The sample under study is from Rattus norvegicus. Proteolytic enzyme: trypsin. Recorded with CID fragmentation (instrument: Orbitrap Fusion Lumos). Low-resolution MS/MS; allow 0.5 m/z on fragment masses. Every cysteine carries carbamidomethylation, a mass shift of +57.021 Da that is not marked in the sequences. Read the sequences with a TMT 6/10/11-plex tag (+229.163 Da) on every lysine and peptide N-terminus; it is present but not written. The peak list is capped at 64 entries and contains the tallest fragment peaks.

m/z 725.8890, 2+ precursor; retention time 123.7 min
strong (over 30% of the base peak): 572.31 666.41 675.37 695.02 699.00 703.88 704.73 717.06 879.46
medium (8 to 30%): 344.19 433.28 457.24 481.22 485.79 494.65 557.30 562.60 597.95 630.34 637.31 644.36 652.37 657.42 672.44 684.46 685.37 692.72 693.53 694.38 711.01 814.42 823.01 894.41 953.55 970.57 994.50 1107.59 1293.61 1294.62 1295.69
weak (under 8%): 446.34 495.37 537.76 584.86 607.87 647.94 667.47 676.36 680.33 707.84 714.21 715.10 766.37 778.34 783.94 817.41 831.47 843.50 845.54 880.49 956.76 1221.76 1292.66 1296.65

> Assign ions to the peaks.
y4 = 481.22 | y5 +R = 637.31 | y6 +E = 766.37 | y7 +I = 879.46 | y8 +D = 994.50 | y9 +L = 1107.59 | b1 +N = 344.19 | b2 +L = 457.24 | b3 +D = 572.31 | b4 +I = 685.37 | b5 +E = 814.42 | b6 +R = 970.57 | b6^2 = 485.79 | b8^2 +PT = 584.86 | b9^2 +Y = 666.41 | b6-17 = 953.55 | a4 = 657.42 | precursor-18^2 = 717.06 | y7+i = 880.49

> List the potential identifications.
NLDIERPTYT
Confidence in the match: very strong, 99%
Alternatives: nothing close